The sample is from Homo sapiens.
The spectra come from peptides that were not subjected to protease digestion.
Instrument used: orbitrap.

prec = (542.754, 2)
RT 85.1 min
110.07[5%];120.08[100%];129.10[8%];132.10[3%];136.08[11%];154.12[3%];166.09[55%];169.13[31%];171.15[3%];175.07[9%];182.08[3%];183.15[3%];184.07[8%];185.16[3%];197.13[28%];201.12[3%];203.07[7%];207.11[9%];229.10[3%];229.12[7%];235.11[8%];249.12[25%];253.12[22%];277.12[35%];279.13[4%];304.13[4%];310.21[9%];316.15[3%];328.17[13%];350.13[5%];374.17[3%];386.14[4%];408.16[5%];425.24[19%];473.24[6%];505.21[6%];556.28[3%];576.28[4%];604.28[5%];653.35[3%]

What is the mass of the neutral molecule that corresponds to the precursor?
1083.493 Da, calculated as (m/z − 1.00728) × 2.

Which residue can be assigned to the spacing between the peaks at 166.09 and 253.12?
Gap 87.03: serine (S), residue mass 87.03.

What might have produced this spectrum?
FEMPVLDSF (near certain, 99%)

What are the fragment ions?
166.09 [y1], 253.12 [y2], 277.12 [b2], 408.16 [b3], 505.21 [b4], 604.28 [b5], 235.11 [y2-18], 350.13 [y3-18], 249.12 [a2], 576.28 [a5], 169.13 [int PV-28], 175.07 [int DS-28], 197.13 [int PV], 201.12 [int LD-28], 203.07 [int DS], 229.10 [int MP], 229.12 [int LD], 310.21 [int PVL], 316.15 [int LDS], 328.17 [int MPV], 425.24 [int PVLD], 120.08 [imm. F]

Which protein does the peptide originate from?
Ras association domain-containing protein 4 (RASSF4, Q9H2L5), residues 276 to 284.